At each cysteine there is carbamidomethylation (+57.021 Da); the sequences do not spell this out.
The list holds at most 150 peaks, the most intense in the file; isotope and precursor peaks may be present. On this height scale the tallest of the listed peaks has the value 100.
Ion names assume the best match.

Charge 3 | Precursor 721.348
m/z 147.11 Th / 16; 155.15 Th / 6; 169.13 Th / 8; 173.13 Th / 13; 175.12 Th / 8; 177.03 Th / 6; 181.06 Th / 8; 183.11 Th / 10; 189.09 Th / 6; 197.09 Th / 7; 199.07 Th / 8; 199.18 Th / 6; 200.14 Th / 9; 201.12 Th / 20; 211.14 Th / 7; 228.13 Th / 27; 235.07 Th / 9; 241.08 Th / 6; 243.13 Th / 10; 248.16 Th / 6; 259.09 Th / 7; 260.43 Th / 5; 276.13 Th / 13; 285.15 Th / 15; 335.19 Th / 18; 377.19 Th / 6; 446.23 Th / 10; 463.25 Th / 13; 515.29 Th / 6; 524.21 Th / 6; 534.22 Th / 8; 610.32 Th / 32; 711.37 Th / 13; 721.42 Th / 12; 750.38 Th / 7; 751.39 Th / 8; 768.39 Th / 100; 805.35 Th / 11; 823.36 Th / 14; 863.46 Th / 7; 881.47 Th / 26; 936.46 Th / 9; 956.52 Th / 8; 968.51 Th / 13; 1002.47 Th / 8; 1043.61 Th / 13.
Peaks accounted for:
y1	147.11
y2	248.16
y3	335.19
y4	463.25
y5	610.32
y6	711.37
y7	768.39
y8	881.47
y9	968.51
b3	377.19
b4	524.21
b7	823.36
b8	936.46
y4-NH3	446.23
y7-H2O	750.38
y8-H2O	863.46
b7-H2O	805.35
internal SL-CO	173.13
internal SL-H2O	183.11
internal ST	189.09
internal SL	201.12
internal SM(ox)	235.07
internal EE-H2O	241.08
internal LE	243.13
internal EE	259.09
internal FQ	276.13
Best hit: VW(kyn)SM(ox)LADLEESLGTFQSTK
Confidence: probable, 85%
Competing matches: other (unlikely, 15%)
Modified residues: oxidation to kynurenine on W2 and oxidation on M4
Elemental formula: C94H148N22O34S
Theoretical neutral mass: 2161.0249 Da
Cleavages seen: 13 of 18
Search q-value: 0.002
Precursor neutral mass: 2161.022 Da
Stretches of unproven order: V1-S3, L5-D7

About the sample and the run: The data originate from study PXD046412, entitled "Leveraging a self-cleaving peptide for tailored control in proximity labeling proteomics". Sampled organism(s): Homo sapiens. Enzyme: trypsin. The peptides were measured on Q Exactive HF. Note that fragments of known charge are reported as if singly charged.